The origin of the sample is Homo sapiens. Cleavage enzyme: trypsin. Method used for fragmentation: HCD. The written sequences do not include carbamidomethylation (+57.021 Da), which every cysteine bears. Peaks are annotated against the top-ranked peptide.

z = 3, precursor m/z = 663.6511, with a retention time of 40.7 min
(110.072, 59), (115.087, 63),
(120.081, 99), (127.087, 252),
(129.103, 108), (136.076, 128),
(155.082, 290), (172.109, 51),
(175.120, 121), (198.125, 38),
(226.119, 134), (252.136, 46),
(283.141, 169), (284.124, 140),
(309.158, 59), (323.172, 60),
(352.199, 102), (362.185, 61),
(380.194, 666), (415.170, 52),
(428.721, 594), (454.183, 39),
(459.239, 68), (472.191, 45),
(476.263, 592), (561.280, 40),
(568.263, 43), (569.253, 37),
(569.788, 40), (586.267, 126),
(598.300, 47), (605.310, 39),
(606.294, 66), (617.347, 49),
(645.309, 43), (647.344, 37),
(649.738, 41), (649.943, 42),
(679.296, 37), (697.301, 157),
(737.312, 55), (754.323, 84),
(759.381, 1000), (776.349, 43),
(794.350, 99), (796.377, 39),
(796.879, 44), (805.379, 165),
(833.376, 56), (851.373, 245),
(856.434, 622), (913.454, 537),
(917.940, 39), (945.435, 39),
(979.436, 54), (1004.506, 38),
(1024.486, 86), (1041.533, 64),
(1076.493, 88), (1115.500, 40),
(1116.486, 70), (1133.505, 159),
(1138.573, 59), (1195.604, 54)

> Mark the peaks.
[(175.12, "y1+ +R"), (476.26, "y4+ +PGF"), (605.31, "y5+ +E"), (759.38, "y7+ +PG"), (856.43, "y8+ +P"), (428.72, "y8++"), (913.45, "y9+ +G"), (1138.57, "y11+ +PQ"), (569.79, "y11++"), (1195.60, "y12+ +G"), (598.30, "y12++"), (805.38, "y16++"), (917.94, "y19++ +PGA"), (155.08, "b2+ +GP"), (252.14, "b3+ +P"), (309.16, "b4+ +G"), (380.19, "b5+ +A"), (794.35, "b9+"), (851.37, "b10+ +G"), (1076.49, "b12+ +PQ"), (1133.51, "b13+ +G"), (1024.49, "y10-NH3+"), (561.28, "y11-NH3++"), (796.38, "y16-H2O++"), (362.19, "b5-H2O+"), (459.24, "b6-H2O+"), (645.31, "b8-H2O+"), (776.35, "b9-H2O+"), (833.38, "b10-H2O+"), (1115.50, "b13-H2O+"), (1116.49, "b13-NH3+"), (127.09, "a2+"), (352.20, "a5+"), (198.13, "internal-PQ-CO"), (226.12, "internal-PQ"), (283.14, "internal-GPQ"), (284.12, "internal-PGE"), (323.17, "internal-PPGA"), (472.19, "internal-PGEMG"), (120.08, "immonium F"), (796.88, "y16-H2O++ iso1")]

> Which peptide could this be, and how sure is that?
GPPGAPGEMGPQGPPGEPGFR (prob. 0.99)

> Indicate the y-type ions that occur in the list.
y1, y4, y5, y7, y8, y9, y11, y12, y16 and y19.